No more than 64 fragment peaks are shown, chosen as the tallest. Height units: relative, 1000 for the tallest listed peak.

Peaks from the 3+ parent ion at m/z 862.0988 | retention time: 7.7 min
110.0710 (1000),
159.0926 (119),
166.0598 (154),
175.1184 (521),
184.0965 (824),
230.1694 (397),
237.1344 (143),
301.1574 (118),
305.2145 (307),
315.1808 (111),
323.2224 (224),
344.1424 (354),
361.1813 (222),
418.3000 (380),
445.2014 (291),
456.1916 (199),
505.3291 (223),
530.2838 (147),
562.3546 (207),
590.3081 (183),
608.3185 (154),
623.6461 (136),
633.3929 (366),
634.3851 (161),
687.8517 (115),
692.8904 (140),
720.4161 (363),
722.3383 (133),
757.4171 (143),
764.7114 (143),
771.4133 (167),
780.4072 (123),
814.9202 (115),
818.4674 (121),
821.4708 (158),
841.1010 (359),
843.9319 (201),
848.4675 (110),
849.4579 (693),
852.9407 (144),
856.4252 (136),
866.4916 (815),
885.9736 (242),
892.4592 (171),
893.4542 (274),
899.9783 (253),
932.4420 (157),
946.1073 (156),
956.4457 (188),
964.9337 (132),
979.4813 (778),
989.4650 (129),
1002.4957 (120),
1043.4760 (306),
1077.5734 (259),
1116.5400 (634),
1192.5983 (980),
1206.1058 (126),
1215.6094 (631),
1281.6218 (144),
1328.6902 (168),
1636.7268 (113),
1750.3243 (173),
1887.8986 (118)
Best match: [+304.2071]-ISGASEK[+100.0160]DIVHSGLAYTM[+15.9949]ER - very likely
PTMs: a TMTpro tag on the N-terminus, succinylation on K7 and oxidation on M18
Bond coverage: 12 of 19
Protein's organism: Homo sapiens
Residues whose order the peaks leave open: I9-H11, G13-L14, A15-E19
Peak assignments:
- y1, 175.1184
- y8, 956.4457
- y9, 1043.4760
- b1, 418.3000
- b2, 505.3291
- b3, 562.3546
- b4, 633.3929
- b5, 720.4161
- b6, 849.4579
- b7, 1077.5734
- b8, 1192.5983
- b11²⁺, 771.4133
- b12²⁺, 814.9202
- b14²⁺, 899.9783
- y9-CH4SO, 979.4813
- y10-CH4SO, 1116.5400
- y11-CH4SO, 1215.6094
- y12-CH4SO, 1328.6902
- y12-H2O²⁺, 687.8517
- y16-CH4SO, 1887.8986
- b7-H2O²⁺, 530.2838
- a6, 821.4708
- parent-NH3³⁺, 856.4252
- imm(H), 110.0710
- tag ion, 305.2145

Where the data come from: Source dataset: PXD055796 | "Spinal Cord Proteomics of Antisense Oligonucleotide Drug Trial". The analysed material came from Homo sapiens. Recorded for this sample: run type: fraction series; material: spinal cord tissue; extract: high-pH reversed-phase peptide fraction; fraction: 60. Enzymatic digestion was performed using trypsin. Instrument = Orbitrap Astral; fragmentation = HCD.